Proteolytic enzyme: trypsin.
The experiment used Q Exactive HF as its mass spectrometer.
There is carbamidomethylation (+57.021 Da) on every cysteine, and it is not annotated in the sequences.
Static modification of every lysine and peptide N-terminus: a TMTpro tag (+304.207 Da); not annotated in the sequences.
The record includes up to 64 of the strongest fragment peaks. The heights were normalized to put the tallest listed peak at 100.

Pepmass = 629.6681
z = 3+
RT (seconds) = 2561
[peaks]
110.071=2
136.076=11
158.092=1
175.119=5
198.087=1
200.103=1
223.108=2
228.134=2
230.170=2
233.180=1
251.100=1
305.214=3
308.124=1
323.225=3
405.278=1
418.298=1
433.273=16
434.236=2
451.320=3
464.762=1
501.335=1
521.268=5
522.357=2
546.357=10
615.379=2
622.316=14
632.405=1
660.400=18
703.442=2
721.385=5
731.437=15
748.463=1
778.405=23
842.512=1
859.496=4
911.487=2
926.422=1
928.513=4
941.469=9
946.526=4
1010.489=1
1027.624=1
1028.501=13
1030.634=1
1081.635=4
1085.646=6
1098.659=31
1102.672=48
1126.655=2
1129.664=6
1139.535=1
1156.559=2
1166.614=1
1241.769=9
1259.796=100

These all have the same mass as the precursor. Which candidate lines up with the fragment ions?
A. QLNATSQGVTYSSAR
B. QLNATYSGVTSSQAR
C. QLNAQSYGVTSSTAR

C; QLNAQSYGVTSSTAR. Matched ions (b and y): 6 for A, 6 for B and 16 for C.

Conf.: 0.99
Fragment assignments: 136.076 -> Imm-Y | 158.092 -> y1-NH3 | 175.119 -> y1 | 200.103 -> internal-AQ | 228.134 -> internal-LN | 305.214 -> intact tag | 308.124 -> internal-SYG | 405.278 -> a1 | 433.273 -> b1 | 434.236 -> y4 | 521.268 -> y5 | 546.357 -> b2 | 622.316 -> y6 | 632.405 -> a3 | 660.400 -> b3 | 703.442 -> a4 | 721.385 -> y7 | 731.437 -> b4 | 778.405 -> y8 | 859.496 -> b5 | 928.513 -> b6-H2O | 941.469 -> y9 | 946.526 -> b6 | 1010.489 -> y10-H2O | 1028.501 -> y10 | 1139.535 -> y11-NH3 | 1156.559 -> y11 | 1166.614 -> b8